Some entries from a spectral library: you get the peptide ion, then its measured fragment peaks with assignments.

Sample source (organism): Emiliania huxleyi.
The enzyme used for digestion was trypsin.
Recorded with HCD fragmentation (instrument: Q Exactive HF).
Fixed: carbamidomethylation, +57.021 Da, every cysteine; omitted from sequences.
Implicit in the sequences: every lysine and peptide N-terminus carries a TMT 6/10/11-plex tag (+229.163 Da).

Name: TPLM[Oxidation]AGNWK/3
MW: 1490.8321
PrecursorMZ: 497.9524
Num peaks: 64
102.055 5
110.072 15
115.087 3
120.081 12
132.081 4
136.076 9
155.082 4
158.093 4
159.092 24 W immonium
170.060 3
173.129 3
173.150 9
175.119 14
176.160 6
178.647 3
183.149 4
186.153 5
188.160 7
200.642 20
219.080 3
229.167 4
230.170 100 whole tag
247.197 3
248.181 21
273.168 7 y2-NH3^2+
273.213 4
287.192 6
294.218 3
301.207 4
303.223 6 a1
312.699 3
315.260 3
317.202 3
330.190 3 y3-NH3^2+
331.218 36 b1
334.221 5
341.191 4
343.255 9
344.214 3
344.699 7
349.175 3
350.760 3
351.731 8
375.272 3
376.276 58 y1
377.239 4
384.245 7
402.255 8
433.297 4
444.256 6
447.313 5
457.298 3
508.255 3
513.342 5
513.361 10 a3
515.339 6
541.355 58 b3
562.356 13 y2
574.268 4
586.377 7
624.391 4 b4-CH4SO
657.413 3
676.399 3 y3
688.391 4 b4
Est. probability: 0.99